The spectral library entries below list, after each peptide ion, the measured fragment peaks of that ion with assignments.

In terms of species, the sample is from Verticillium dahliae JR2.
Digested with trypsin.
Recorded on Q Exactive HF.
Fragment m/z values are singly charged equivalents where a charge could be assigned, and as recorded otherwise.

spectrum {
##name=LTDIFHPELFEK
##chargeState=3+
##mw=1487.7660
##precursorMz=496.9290
          n     peak_mz  height (%)  annotation
          1     110.072          37      imm. H
          2     120.081          24      imm. F
          3     125.108           6
          4     129.103          16     y1-H2O+
          5     130.087          12     y1-NH3+
          6     142.123          19
          7     144.081           6
          8     147.113          17         y1+
          9     152.108          11
         10     169.133           2
         11     187.144          25         a2+
         12     189.087           6 internal TD-CO
         13     199.180           2
         14     201.123          16 internal DI-CO
         15     215.139           9         b2+
         16     217.083          12 internal TD
         17     227.103           9 internal PE
         18     229.116           5 internal DI
         19     233.164           3
         20     235.119           2 internal HP
         21     240.134           2
         22     257.140           6 internal FH-CO
         23     258.146          14     y2-H2O+
         24     268.107           6
         25     276.156           8         y2+
         26     285.135          20 internal FH
         27     312.157           3     b3-H2O+
         28     328.127           2
         29     330.168          12         b3+
         30     340.187          15 internal PEL
         31     346.146           2
         32     398.218           3 internal IFH
         33     423.224          15         y3+
         34     441.221           7
         35     459.257           3
         36     464.248           3
         37     477.238           3        b8++
         38     485.253           6
         39     487.254           6 internal PELF
         40     513.246           8 internal DIFH
         41     523.773           2        y8++
         42     536.314          12         y4+
         43     579.272           9
         44     586.303          13
         45     614.294          11
         46     616.297           8 internal PELFE
         47     624.310           3
         48     665.349           6         y5+
         49     739.330           2
         50     762.404         100         y6+
         51     771.374           2
         52     840.402           2
         53     852.420           2
         54     881.445           9     y7-H2O+
         55     899.453          21
         56     899.460          13         y7+
         57     953.474           3         b8+
         58     999.478           3
         59    1046.529          18         y8+
         60    1100.528           2
         61    1229.562           2
         62    1274.641          12        y10+
         63    1336.556           7
         64    1375.687          16        y11+
}
Posterior probability: 99%

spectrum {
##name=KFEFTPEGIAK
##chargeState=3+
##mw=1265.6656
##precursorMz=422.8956
          n     peak_mz  height (%)  annotation
          1     102.055           2      imm. E
          2     120.081          54      imm. F
          3     129.102          41     y1-H2O+
          4     129.112           2
          5     130.087          18     y1-NH3+
          6     136.076           8
          7     143.118          14 internal GI-CO
          8     147.113          29         y1+
          9     167.118           6
         10     171.113           8 internal GI
         11     175.118           2
         12     181.098           2 internal TP-H2O
         13     185.128           8 internal IA
         14     186.091           8
         15     186.126           2
         16     187.070           3 internal EG
         17     187.144           2
         18     199.107          14 internal TP
         19     200.140           7     y2-H2O+
         20     213.124           2
         21     214.118           8
         22     218.150          30         y2+
         23     227.103          16 internal PE
         24     231.149          15
         25     249.123           7 internal FT
         26     254.150           3
         27     259.144           3     b2-NH3+
         28     276.171          10         b2+
         29     277.118          14 internal FE
         30     282.144           3 internal EGI-H2O
         31     284.124          30 internal PEG
         32     295.651           5
         33     300.154           3 internal EGI
         34     304.166           6
         35     331.233           3         y3+
         36     355.159           2
         37     359.208           6
         38     369.213          29
         39     377.218           2         a3+
         40     387.200          20     b3-H2O+
         41     388.255          43         y4+
         42     397.209          16 internal PEGI
         43     405.214          21         b3+
         44     440.250           9
         45     468.244          10 internal PEGIA
         46     472.288           2
         47     473.297           4
         48     488.249           3
         49     499.290          10     y5-H2O+
         50     506.271           6
         51     517.299          29         y5+
         52     524.287          10         a4+
         53     534.268           6     b4-H2O+
         54     552.281          39         b4+
         55     553.357           3
         56     578.330          10
         57     609.300           6
         58     614.351         100         y6+
         59     635.319           9     b5-H2O+
         60     653.328          11         b5+
         61     654.342           3
         62     666.427           9
         63     673.403           6
         64     744.450           3
}
Posterior probability: 99%

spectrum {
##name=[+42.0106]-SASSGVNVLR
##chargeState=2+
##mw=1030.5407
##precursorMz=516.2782
          n     peak_mz  height (%)  annotation
          1      71.471           3
          2      72.082          20      imm. V
          3      74.061           4
          4      84.081          12
          5      86.097          42    imm. L/I
          6     102.055           6         a1+
          7     110.071           6
          8     113.072           3
          9     115.087           4
         10     120.081          32
         11     129.066           4
         12     129.102          15
         13     130.050           4         b1+
         14     131.082           5 internal AS-CO
         15     136.076          28
         16     140.352           3
         17     141.066           4 internal AS-H2O
         18     143.118          18
         19     147.076           4 internal SS-CO
         20     147.113           4
         21     155.081           3
         22     157.060           5 internal SS-H2O
         23     157.147           3
         24     159.076           6 internal AS
         25     159.091           3
         26     175.071           6 internal SS
         27     175.120          34         y1+
         28     183.062           3
         29     183.077          65     b2-H2O+
         30     183.149          12
         31     187.144           5
         32     199.181          14
         33     201.087          16         b2+
         34     211.144           5
         35     214.118           3 internal VN
         36     223.367           3
         37     228.097           5
         38     232.112           5
         39     242.113           5
         40     252.098           4
         41     260.125          10         a3+
         42     270.108          35     b3-H2O+
         43     288.121           9         b3+
         44     288.202          24         y2+
         45     339.128           4
         46     357.140          10     b4-H2O+
         47     363.715          11    y7-H2O++
         48     367.199           5
         49     387.270           5         y3+
         50     396.151           4
         51     414.157           7     b5-H2O+
         52     432.160           3
         53     501.317          54         y4+
         54     600.381          18         y5+
         55     609.802           3
         56     646.296           5
         57     657.406         100         y6+
         58     676.355           3
         59     709.361           3
         60     744.438          86         y7+
         61     795.449          10
         62     804.411           5
         63     831.467          48         y8+
         64     902.487           4
}
Posterior probability: 99%

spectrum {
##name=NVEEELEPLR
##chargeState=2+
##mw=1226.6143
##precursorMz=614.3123
          n     peak_mz  height (%)  annotation
          1      86.097          16    imm. L/I
          2     107.968          11
          3     113.102           7
          4     120.081          10
          5     124.587           9
          6     129.104           9
          7     131.346           8
          8     164.491           9
          9     172.687           9
         10     175.119          14         y1+
         11     186.124         100         a2+
         12     214.119          17         b2+
         13     303.502           8
         14     324.076           8
         15     359.744           8
         16     385.253          16         y3+
         17     500.825           9
         18     514.287           8
         19     602.548           7
         20     756.422          18         y6+
         21     885.475          16         y7+
         22    1014.515          59         y8+
         23    1015.506          12
}
Posterior probability: 99%

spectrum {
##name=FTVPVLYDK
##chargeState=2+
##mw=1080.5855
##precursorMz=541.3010
          n     peak_mz  height (%)  annotation
          1      83.220           2
          2      84.081           6  imm. K-NH3
          3      86.097          14    imm. L/I
          4     100.684           2
          5     102.092          29
          6     110.072           2
          7     120.081          55      imm. F
          8     123.117           3
          9     129.102           9     y1-H2O+
         10     130.087           3     y1-NH3+
         11     136.076           6      imm. Y
         12     140.144           2
         13     147.113           9         y1+
         14     154.123           2
         15     157.134           2
         16     169.134          14 internal VP-CO
         17     170.118           6
         18     171.149           8
         19     173.129           2
         20     175.119           2
         21     176.107          26
         22     184.170          37
         23     185.168           2
         24     186.092           2
         25     197.129          26 internal VP
         26     199.145           2
         27     202.180           8
         28     209.140           2
         29     221.129          33         a2+
         30     231.113          66     b2-H2O+
         31     234.178           3
         32     244.131           2     y2-H2O+
         33     249.124          26         b2+
         34     262.140          14         y2+
         35     294.179           2
         36     302.190           2
         37     310.213          19 internal PVL
         38     322.202           2
         39     330.181          11     b3-H2O+
         40     341.247           2
         41     354.277           2
         42     383.253           6
         43     392.179           2 internal LYD
         44     423.284           9
         45     425.202          22         y3+
         46     441.297          31
         47     442.225           2
         48     442.331           5
         49     445.281           3
         50     473.276           8 internal PVLY
         51     475.358           4
         52     501.259           2
         53     523.384          15
         54     524.359           2
         55     532.414           2
         56     538.288          33         y4+
         57     578.477           2
         58     588.306          13 internal PVLYD
         59     606.494           2
         60     637.355           3         y5+
         61     734.409         100         y6+
         62     833.475          16         y7+
         63     934.517           6         y8+
         64    1082.798          35
}
Posterior probability: 99%